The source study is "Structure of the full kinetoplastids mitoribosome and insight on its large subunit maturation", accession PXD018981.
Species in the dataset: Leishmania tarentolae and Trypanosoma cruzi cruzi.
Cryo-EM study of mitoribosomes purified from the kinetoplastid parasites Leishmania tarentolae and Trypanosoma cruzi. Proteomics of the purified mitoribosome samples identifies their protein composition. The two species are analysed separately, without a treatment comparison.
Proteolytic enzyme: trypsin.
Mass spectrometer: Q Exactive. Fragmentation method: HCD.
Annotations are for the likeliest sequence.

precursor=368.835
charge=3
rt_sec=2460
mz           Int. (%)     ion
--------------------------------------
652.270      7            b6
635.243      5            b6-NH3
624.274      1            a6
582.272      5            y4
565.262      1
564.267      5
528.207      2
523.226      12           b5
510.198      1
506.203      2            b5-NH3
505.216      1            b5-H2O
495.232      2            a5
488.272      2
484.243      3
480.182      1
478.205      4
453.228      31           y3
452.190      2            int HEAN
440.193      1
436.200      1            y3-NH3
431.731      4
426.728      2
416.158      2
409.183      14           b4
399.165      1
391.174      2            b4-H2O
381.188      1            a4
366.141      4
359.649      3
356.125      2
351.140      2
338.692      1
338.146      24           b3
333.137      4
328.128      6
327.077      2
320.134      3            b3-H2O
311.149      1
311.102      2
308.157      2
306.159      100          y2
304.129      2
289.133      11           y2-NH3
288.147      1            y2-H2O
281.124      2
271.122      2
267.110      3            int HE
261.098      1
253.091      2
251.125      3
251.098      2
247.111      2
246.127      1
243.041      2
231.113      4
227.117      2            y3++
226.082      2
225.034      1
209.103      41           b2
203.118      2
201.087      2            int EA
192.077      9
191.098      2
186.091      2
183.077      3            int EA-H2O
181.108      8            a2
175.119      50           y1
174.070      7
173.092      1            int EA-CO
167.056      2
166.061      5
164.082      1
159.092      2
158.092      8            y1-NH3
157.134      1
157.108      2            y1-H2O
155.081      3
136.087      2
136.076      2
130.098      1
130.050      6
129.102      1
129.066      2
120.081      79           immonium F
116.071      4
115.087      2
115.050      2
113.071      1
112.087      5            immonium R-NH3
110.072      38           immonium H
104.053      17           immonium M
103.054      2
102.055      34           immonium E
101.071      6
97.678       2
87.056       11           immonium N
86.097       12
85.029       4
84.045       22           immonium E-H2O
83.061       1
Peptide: AHEANEFMR (99%)
Modifications: none; Bonds covered: 7 of 8; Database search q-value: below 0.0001; From protein: tRNA/rRNA methyltransferase SpoU type domain-containing protein (LtaPh_3529100, A0A640KZ34); Residues: 603-611; Taxon: Leishmania tarentolae; Measured neutral mass: 1103.483 Da